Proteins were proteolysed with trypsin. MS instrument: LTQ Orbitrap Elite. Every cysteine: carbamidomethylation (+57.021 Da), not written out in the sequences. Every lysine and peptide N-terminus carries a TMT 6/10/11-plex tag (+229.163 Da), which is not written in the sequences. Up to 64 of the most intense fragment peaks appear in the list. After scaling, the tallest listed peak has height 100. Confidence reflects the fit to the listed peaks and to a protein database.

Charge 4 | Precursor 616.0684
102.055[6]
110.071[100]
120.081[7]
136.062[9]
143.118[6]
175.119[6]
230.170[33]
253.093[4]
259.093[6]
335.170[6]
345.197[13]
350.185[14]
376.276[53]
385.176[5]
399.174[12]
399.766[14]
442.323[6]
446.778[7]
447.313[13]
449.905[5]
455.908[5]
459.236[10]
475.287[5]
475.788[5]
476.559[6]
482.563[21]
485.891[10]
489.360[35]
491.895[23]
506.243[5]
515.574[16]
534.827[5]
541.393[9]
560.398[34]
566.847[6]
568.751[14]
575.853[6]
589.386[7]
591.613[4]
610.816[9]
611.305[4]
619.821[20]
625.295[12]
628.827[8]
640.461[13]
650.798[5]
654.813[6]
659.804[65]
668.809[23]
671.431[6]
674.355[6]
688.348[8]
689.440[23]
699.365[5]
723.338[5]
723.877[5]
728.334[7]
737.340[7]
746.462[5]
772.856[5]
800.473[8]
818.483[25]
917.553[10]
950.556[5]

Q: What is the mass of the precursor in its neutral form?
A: The value is 2460.244 Da, the product of (m/z − 1.00728) and 4.

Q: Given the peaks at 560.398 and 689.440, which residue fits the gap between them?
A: gap=129.042; residue=glutamate (E); residue mass=129.043

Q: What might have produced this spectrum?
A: DERS[Phospho]PQNLSHAVEEALK (0.99)

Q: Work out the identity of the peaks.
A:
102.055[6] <Imm-E>
110.071[100] <Imm-H>
120.081[7] <?>
136.062[9] <?>
143.118[6] <?>
175.119[6] <?>
230.170[33] <cleaved tag>
253.093[4] <?>
259.093[6] <int(EE)>
335.170[6] <?>
345.197[13] <b1>
350.185[14] <b4-H3PO4++>
376.276[53] <y1>
385.176[5] <?>
399.174[12] <b4++>
399.766[14] <?>
442.323[6] <?>
446.778[7] <?>
447.313[13] <?>
449.905[5] <?>
455.908[5] <?>
459.236[10] <?>
475.287[5] <?>
475.788[5] <?>
476.559[6] <?>
482.563[21] <?>
485.891[10] <?>
489.360[35] <y2>
491.895[23] <b10+++>
506.243[5] <?>
515.574[16] <b11+++>
534.827[5] <?>
541.393[9] <?>
560.398[34] <y3>
566.847[6] <?>
568.751[14] <b7++>
575.853[6] <?>
589.386[7] <?>
591.613[4] <b13+++>
610.816[9] <?>
611.305[4] <y14+++>
619.821[20] <b9-H3PO4++>
625.295[12] <b8++>
628.827[8] <?>
640.461[13] <?>
650.798[5] <?>
654.813[6] <?>
659.804[65] <b9-H2O++>
668.809[23] <b9++>
671.431[6] <y4-H2O>
674.355[6] <?>
688.348[8] <b10-H3PO4++>
689.440[23] <y4>
699.365[5] <b4-H3PO4>
723.338[5] <?>
723.877[5] <?>
728.334[7] <b10-H2O++>
737.340[7] <b10++>
746.462[5] <?>
772.856[5] <b11++>
800.473[8] <y5-H2O>
818.483[25] <y5>
917.553[10] <y6>
950.556[5] <?>